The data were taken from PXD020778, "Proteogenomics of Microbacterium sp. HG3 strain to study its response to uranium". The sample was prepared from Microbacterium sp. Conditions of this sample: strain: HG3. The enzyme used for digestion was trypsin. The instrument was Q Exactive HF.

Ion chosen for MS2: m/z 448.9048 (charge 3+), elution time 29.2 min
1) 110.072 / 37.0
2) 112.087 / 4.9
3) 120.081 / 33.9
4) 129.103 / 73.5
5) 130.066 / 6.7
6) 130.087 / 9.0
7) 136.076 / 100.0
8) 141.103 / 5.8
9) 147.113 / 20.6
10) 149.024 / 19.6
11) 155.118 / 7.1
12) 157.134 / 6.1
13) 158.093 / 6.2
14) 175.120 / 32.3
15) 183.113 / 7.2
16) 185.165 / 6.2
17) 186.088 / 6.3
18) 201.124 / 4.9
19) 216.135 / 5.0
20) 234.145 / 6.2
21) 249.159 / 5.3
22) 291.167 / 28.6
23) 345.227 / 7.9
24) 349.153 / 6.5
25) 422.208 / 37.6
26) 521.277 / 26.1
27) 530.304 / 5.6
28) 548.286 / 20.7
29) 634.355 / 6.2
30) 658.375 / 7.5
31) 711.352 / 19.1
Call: KAYGGAYIVMGSK (confident, 99%)
Modified residues: none; Molecular formula: C61H97N15O17S; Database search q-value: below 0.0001; Observed mass: 1343.693 Da
Annotated peaks:
136.076: imm(Y)
129.103: y(1)-H2O
422.208: y(4)
291.167: y(3)
521.277: y(5)
548.286: b(6)
147.113: y(1)
711.352: b(7)
130.087: y(1)-NH3
183.113: b(2)-NH3
349.153: int. AYGG
186.088: int. GGA
634.355: y(6)
234.145: y(2)
216.135: y(2)-H2O